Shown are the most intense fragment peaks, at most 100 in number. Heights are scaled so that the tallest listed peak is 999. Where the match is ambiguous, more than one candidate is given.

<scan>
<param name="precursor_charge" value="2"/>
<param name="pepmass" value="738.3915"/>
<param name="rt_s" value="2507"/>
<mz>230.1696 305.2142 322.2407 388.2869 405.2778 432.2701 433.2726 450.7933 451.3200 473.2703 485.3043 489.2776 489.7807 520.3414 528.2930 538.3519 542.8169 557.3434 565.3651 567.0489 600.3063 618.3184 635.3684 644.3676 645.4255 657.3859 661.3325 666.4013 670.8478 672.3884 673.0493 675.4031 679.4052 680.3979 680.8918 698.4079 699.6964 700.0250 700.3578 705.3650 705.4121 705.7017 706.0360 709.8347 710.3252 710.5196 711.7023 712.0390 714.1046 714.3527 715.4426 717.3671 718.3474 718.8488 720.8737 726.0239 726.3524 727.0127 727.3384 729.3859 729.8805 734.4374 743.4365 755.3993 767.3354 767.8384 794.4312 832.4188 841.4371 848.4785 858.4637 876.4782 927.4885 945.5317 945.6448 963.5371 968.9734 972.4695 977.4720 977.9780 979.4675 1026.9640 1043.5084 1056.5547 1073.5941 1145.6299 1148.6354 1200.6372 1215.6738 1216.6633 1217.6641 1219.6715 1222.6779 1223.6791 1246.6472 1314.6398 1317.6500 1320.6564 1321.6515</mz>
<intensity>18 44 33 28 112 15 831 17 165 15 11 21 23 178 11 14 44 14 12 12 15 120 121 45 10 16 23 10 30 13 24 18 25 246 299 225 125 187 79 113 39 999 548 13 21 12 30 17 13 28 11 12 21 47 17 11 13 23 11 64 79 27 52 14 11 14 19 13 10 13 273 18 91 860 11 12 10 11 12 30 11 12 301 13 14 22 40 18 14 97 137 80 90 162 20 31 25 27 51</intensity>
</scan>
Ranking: {"(+304.21)-QPNVDS(+79.97)K(+304.21)": "99%"}
Molecular formula: C48[13C]14H105N12[15N]4O22P
Backbone bonds with an ion: 5 of 6
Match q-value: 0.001
Protein match: Uncharacterized protein (PF3D7_0825000, C0H4X7)
Observed mass: 1474.768 Da
Stretches of unproven order: P2-N3
Ion assignments:
intact tag	305.2142
a1	405.2778
b1	433.2726
y1	451.3200
y6-98^2	473.2703
y2-98	520.3414
y2-18	600.3063
y2	618.3184
y3-98	635.3684
b3	644.3676
a4	715.4426
prec-18^2	729.3859
prec-17^2	729.8805
y4-98	734.4374
b4	743.4365
y4	832.4188
b5-17	841.4371
y5-98	848.4785
b5	858.4637
b6-98	927.4885
y6-98	945.5317
y6	1043.5084

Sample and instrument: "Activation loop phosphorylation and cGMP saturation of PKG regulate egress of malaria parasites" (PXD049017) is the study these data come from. Source species: Plasmodium falciparum 3D7. For digestion, trypsin was used. MS/MS on Orbitrap Eclipse, fragmentation by CID.